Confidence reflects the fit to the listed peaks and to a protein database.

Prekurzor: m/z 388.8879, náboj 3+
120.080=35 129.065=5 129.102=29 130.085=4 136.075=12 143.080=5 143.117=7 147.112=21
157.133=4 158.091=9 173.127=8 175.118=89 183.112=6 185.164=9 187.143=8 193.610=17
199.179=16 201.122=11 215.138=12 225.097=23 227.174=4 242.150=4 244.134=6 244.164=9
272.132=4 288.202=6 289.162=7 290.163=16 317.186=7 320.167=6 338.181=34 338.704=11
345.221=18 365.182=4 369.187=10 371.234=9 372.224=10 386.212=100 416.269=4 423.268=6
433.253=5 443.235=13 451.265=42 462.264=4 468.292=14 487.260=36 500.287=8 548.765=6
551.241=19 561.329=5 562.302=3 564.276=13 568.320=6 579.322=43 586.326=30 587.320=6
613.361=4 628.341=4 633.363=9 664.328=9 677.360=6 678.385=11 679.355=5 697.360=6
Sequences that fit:
1. HSLLQVTPNR (prob. 0.99)
Mods: none | Elemental formula: C50H85N17O15 | Mass error: +0.7 ppm | Matched intensity: 62% | Backbone bonds with an ion: 8 of 9 | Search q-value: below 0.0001 | Organism: Caenorhabditis elegans | Precursor neutral mass: 1163.642 Da
Interpreted peaks: y1 at 175.118, y2 at 289.162, y3 at 386.212, y3++ at 193.610, y4 at 487.260, y4++ at 244.134, y5 at 586.326, b2 at 225.097, b3 at 338.181, b4 at 451.265, b5 at 579.322, b5++ at 290.163, b6 at 678.385, y1-NH3 at 158.091, y2-NH3 at 272.132, y3-NH3 at 369.187, y5-H2O at 568.320, y6-NH3 at 697.360, y8-NH3++ at 462.264, b3-H2O at 320.167, b4-H2O at 433.253, b5-NH3 at 562.302, a4 at 423.268, int SL-CO at 173.127, int SL-H2O at 183.112, int LL-CO at 199.179, int SL at 201.122, int LL at 227.174, int LQ at 242.150

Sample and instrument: Organism: Caenorhabditis elegans. Immunoprecipitation-mass spectrometry was used to identify protein components of PGL granules in heat-stressed Caenorhabditis elegans embryos. GFP::PGL-3 was pulled down with GFP-Trap beads from extracts of embryos grown at 26 °C and compared with a GFP-only control pull-down. The sample: material: embryos; treatment: heat stress (26 °C); extract: GFP-Trap immunoprecipitation. The digestion used trypsin. Recorded with HCD fragmentation (instrument: Orbitrap Exploris 480).